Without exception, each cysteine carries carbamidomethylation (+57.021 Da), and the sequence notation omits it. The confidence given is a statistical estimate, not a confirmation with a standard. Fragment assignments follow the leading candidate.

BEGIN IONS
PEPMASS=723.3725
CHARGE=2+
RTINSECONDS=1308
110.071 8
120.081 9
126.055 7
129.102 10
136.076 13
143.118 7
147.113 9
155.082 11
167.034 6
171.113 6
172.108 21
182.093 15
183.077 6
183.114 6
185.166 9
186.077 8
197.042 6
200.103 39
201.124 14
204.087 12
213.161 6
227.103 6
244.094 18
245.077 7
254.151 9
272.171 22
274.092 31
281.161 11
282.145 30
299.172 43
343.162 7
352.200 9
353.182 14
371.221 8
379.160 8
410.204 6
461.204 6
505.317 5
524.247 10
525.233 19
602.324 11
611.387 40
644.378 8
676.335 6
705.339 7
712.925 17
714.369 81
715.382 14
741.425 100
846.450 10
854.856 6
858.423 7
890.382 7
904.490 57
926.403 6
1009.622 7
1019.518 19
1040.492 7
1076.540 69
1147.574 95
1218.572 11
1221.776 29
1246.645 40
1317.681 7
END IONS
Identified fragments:
272.171	y2 +PR
644.378	y6
741.425	y7 +P
371.221	y7^2
904.490	y8 +Y
1019.518	y9 +D
1076.540	y10 +G
1147.574	y11 +A
1246.645	y12 +V
1317.681	y13 +A
200.103	b2 +QA
299.172	b3 +V
182.093	b2-18
183.077	b2-17
281.161	b3-18
282.145	b3-17
352.200	b4-18
353.182	b4-17
410.204	b5-17
524.247	b6-18
525.233	b6-17
172.108	a2
714.369	prec-18^2
143.118	AV-28 internal
171.113	AV internal
183.114	TV-18 internal
201.124	TV internal
244.094	AGD internal
343.162	VAGD internal
136.076	imm(Y)
Rank 1: QAVAGDYPTATVPR [0.99]
Mods: none
Molecular formula: C63H100N18O21
Theoretical neutral mass: 1444.7310 Da
Explained intensity: 69%
Bonds covered: 9 of 13
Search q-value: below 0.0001
Measured neutral mass: 1444.730 Da
Residues whose order the peaks leave open: T9-V12, P13-R14

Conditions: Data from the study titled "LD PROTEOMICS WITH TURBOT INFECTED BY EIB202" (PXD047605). The sample was prepared from Scophthalmus maximus. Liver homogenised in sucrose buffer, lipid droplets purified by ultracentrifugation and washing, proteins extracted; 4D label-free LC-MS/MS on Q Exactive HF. Sample details: material: liver lipid droplets; time: 48 hours post-injection; treatment: PBS injection (control). For digestion, trypsin was used. Fragmentation was carried out by HCD, with Q Exactive HF as the instrument.